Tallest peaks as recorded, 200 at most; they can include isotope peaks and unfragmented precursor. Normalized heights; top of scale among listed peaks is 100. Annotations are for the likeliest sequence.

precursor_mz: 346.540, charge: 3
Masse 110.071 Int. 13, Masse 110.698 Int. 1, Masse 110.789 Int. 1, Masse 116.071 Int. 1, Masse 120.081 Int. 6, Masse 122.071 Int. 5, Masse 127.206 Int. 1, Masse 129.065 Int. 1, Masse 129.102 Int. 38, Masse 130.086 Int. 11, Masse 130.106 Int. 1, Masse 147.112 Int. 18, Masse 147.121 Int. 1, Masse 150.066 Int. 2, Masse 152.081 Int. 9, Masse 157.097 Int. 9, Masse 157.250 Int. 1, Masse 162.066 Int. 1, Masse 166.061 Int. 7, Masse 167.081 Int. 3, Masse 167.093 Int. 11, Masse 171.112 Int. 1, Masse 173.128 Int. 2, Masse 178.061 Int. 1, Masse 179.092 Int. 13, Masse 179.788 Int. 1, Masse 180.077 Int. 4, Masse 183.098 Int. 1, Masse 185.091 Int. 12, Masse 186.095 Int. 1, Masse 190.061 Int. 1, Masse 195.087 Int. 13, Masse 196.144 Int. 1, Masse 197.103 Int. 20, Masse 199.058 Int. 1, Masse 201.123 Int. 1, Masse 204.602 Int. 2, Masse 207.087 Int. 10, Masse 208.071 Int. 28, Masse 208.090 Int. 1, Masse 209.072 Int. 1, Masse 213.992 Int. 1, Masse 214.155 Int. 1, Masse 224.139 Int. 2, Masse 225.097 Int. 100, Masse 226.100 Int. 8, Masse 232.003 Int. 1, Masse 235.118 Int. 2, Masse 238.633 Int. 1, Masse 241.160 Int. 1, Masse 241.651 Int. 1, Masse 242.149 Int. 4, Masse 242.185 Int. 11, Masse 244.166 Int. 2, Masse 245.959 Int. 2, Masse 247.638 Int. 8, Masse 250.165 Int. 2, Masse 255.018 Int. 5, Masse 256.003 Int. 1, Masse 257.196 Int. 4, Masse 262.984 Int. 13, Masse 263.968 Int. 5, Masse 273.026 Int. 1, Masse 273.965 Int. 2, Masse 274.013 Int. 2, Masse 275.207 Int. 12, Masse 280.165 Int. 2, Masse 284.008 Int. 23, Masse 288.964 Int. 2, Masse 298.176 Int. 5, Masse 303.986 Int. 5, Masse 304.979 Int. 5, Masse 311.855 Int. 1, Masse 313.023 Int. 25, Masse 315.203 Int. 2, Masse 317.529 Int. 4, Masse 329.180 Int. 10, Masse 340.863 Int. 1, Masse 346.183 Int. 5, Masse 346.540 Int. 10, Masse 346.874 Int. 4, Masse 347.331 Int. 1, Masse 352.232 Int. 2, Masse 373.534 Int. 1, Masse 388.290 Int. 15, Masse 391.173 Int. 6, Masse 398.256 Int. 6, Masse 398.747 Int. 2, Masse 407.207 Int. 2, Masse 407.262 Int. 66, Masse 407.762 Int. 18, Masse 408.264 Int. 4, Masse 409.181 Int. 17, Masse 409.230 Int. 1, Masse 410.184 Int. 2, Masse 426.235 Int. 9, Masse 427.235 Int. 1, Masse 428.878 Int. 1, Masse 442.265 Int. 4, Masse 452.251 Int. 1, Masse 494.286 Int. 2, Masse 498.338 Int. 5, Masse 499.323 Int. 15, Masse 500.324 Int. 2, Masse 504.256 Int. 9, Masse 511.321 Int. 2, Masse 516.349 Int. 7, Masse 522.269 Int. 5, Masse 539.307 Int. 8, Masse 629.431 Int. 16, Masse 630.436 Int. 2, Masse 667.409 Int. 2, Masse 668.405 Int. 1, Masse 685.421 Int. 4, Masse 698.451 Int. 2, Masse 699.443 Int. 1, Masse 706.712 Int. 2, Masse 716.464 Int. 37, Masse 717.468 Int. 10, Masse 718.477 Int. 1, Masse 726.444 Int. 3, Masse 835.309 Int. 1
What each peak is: y1 +K at 147.112; y2 +K at 275.207; y3 +L at 388.290; y4 +Q at 516.349; y5 +L at 629.431; y6 +S at 716.464; y7++ +P at 407.262; y8+++ +H at 317.529; b2 +SH at 225.097; b4 +PS at 409.181; b5 +L at 522.269; y1-H2O at 129.102; y1-NH3 at 130.086; y2-H2O at 257.196; y4-H2O at 498.338; y4-NH3 at 499.323; y4-NH3++ at 250.165; y6-H2O at 698.451; y6-NH3 at 699.443; y7-H2O++ at 398.256; y7-NH3++ at 398.747; b2-H2O at 207.087; b4-H2O at 391.173; b5-H2O at 504.256; a2 at 197.103; precursor-NH3+++ at 340.863; precursor+++ at 346.540; int PS-CO at 157.097; int PS-H2O at 167.081; int SL-CO at 173.128; int PS at 185.091; int SL at 201.123; int LQ-CO at 214.155; int HP at 235.118; int LQ at 242.149; int LK at 242.185; int PSL-H2O at 280.165; int PSL at 298.176; int SLQ at 329.180; int PSLQ at 426.235; int SLQL at 442.265; int PSLQLK at 667.409; H immonium at 110.071; y1-H2O isotope at 130.106; int PS isotope at 186.095; b2-H2O isotope at 208.090; b2 isotope at 226.100; precursor+++ isotope at 346.874; y7++ isotope at 407.762; y7++ 2nd isotope at 408.264; b4 isotope at 410.184; int PSLQ isotope at 427.235; y4-NH3 isotope at 500.324; y5 isotope at 630.436; y6 isotope at 717.468; y6 2nd isotope at 718.477
Plausible peptides:
1. SHPSLQLKK	near certain
Theoretical neutral mass: 1036.6029 Da
Bond coverage: 8 of 8
Protein: Interleukin-37 (IL37, Q9NZH6)
Protein positions: 129-137
Taxon: Homo sapiens

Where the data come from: The material is from Homo sapiens. MS/MS fragmentation: HCD.